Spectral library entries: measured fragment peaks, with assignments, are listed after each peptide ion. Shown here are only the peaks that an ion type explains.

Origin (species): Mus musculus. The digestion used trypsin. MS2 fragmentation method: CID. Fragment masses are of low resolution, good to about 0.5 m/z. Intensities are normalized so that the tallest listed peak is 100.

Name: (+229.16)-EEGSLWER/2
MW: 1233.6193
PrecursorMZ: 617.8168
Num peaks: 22
175.09 4 y1
359.16 21 b1
473.09 13 y3-NH3
488.15 52 b2
488.96 3 b2 isotope
545.18 8 b3
603.07 21 y4
608.98 100 prec-H2O++
632.19 21 b4
672.16 5 y5-H2O
727.21 8 b5-H2O
745.27 80 b5
746.21 9 b5 isotope
747.22 55 y6
748.30 7 y6 isotope
858.22 4 y7-H2O
876.23 30 y7
877.22 6 y7 isotope
931.27 46 b6
932.31 6 b6 isotope
1060.37 76 b7
1061.42 13 b7 isotope
ID confidence: confident

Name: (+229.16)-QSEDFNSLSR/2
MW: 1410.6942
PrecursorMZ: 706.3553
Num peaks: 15
330.24 6 a1
574.32 14 b3
689.18 95 b4
690.10 13 b4 isotope
697.53 83 prec-H2O++
723.40 100 y6
836.27 7 b5
838.40 16 y7
967.40 7 y8
1019.41 5 b7-H2O
1054.55 29 y9
1132.65 5 b8-H2O
1150.52 6 b8
1237.47 8 b9
1238.50 4 b9 isotope
ID confidence: confident

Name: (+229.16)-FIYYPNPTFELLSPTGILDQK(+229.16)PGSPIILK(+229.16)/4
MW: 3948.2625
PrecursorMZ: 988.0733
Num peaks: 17
490.29 2 b2
602.37 2 y3
712.50 14 y16+++
741.64 4 y17+++
770.25 6 y10++
808.33 30 b11++
864.80 44 b12++
884.21 11 y12++
908.27 44 b13++
940.59 2 y13++
1053.47 19 y8
1054.56 15 y8 isotope
1068.57 100 y16++
1092.25 4 b17++
1111.71 37 y17++
1168.70 20 y18++
1448.86 5 b21++
ID confidence: confident

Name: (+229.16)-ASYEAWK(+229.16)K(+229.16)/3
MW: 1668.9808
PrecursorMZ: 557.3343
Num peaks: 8
301.13 19 b1
496.16 100 y4++
642.19 20 y6++
647.95 64 b7++
680.11 69 b4
681.09 24 b4 isotope
685.60 94 y7++
751.21 16 b5
ID confidence: confident

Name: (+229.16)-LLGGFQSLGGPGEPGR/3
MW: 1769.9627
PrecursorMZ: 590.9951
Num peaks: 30
306.72 13 y6++
329.17 57 y3
363.60 3 y8++
420.14 3 y9++
457.98 21 y4
463.73 5 y10++
466.74 15 b7++
514.32 100 b8-H2O++
523.35 46 b8++
551.86 63 b9++
580.36 55 b10++
584.90 32 prec-H2O+++
612.17 24 y6
613.10 4 y6 isotope
657.34 12 b12++
669.21 30 y7
670.18 3 y7 isotope
708.19 5 y8-H2O
712.94 8 b13-H2O++
717.34 3 b5
721.88 90 b13++
726.20 72 y8
727.20 12 y8 isotope
845.35 5 b6
914.39 7 b7-H2O
932.31 6 b7
1045.48 9 b8
1102.44 6 b9
1159.48 9 b10
1160.59 3 b10 isotope
ID confidence: confident